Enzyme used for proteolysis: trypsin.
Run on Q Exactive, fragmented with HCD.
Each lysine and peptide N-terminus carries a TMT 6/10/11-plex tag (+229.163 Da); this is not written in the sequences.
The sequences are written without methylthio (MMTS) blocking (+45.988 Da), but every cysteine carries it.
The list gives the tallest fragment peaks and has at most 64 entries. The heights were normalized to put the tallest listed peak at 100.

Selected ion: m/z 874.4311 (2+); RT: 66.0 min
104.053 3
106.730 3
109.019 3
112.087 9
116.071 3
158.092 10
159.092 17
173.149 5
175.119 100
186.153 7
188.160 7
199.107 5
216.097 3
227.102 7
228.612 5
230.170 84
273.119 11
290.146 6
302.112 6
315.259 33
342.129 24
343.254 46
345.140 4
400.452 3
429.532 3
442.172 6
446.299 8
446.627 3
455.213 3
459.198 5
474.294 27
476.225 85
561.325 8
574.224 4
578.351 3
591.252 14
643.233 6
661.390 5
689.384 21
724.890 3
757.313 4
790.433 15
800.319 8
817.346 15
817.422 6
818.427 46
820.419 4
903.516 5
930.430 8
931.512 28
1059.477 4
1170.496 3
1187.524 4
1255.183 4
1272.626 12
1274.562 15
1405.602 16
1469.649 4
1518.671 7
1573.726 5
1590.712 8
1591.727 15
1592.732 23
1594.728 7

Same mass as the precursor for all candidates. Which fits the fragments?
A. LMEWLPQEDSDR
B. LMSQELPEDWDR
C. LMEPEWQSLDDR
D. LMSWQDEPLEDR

B fits best. Matched b and y ions per candidate: 7 for A, 18 for B, 7 for C and 9 for D.

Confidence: high
Peaks accounted for:
104.053 Imm-M
112.087 Imm-R-NH3
158.092 y1-NH3
159.092 Imm-W
175.119 y1
199.107 PE-CO internal
216.097 SQ internal
227.102 PE internal
230.170 tag ion
273.119 y2-NH3
290.146 y2
302.112 DW internal
315.259 a1
342.129 PED internal
343.254 b1
345.140 SQE internal
446.299 a2
455.213 LPED internal
459.198 y3-NH3
474.294 b2
476.225 y3
561.325 b3
574.224 y4-NH3
591.252 y4
643.233 PEDWD internal
661.390 a4
689.384 b4
790.433 a5
800.319 y6-NH3
817.346 y6
818.427 b5
903.516 a6
930.430 y7
931.512 b6
1059.477 y8
1170.496 y9-NH3
1187.524 y9
1272.626 b9
1274.562 y10
1405.602 y11
1573.726 b11